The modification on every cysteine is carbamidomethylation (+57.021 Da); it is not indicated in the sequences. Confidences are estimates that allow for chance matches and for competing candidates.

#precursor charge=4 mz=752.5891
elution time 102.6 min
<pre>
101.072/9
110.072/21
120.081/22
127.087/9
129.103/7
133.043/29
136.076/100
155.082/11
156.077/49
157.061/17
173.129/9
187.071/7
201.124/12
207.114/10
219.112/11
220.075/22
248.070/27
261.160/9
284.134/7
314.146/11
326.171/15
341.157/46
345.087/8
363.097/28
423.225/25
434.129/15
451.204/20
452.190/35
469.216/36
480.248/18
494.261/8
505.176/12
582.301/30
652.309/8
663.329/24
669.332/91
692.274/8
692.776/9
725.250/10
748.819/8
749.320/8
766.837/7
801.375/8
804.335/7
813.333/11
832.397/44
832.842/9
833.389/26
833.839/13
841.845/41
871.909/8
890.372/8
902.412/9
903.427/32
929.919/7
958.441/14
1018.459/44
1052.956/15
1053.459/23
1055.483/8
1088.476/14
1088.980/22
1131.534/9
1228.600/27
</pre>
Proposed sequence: CSDAAGYPHATHDLEGPPLDAYSIQGQH (prob. 99%)
Precursor mass error: +2.3 ppm
Bond coverage: 20 of 27
Protein match: Poly(rC)-binding protein 1 (PCBP1, Q15365)
Protein positions: 201-228
Species: Homo sapiens
Residues whose order the peaks leave open: C1-S2, G6-Y7, P8-D13
Fragment ions: 101.072 (Q immonium) | 110.072 (H immonium) | 127.087 (int. GP-CO) | 133.043 (a1) | 136.076 (Y immonium) | 155.082 (int. GP) | 156.077 (y1) | 173.129 (int. SI-CO) | 187.071 (int. DA) | 201.124 (int. SI) | 220.075 (a2) | 248.070 (b2) | 284.134 (y2) | 314.146 (int. QGQ) | 326.171 (int. PLD) | 341.157 (y3) | 345.087 (b3-H2O) | 363.097 (b3) | 423.225 (int. PPLD) | 434.129 (b4) | 451.204 (y4-H2O) | 452.190 (y4-NH3) | 469.216 (y4) | 494.261 (int. PPLDA) | 505.176 (b5) | 582.301 (y5) | 652.309 (y6-NH3) | 663.329 (y12++) | 669.332 (y6) | 692.274 (b13++) | 692.776 (b13++ 13C) | 725.250 (b7) | 748.819 (b14++) | 749.320 (b14++ 13C) | 804.335 (b15-H2O++) | 813.333 (b15++) | 832.397 (y7) | 832.842 (b16-H2O++) | 841.845 (b16++) | 890.372 (b17++) | 903.427 (y8) | 1018.459 (y9) | 1052.956 (b20++) | 1053.459 (b20++ 13C) | 1088.476 (b21++) | 1088.980 (b21++ 13C) | 1131.534 (y10) | 1228.600 (y11)

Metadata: Sample species: Homo sapiens. Recorded for this sample: material: cell line. Acquired with HCD fragmentation.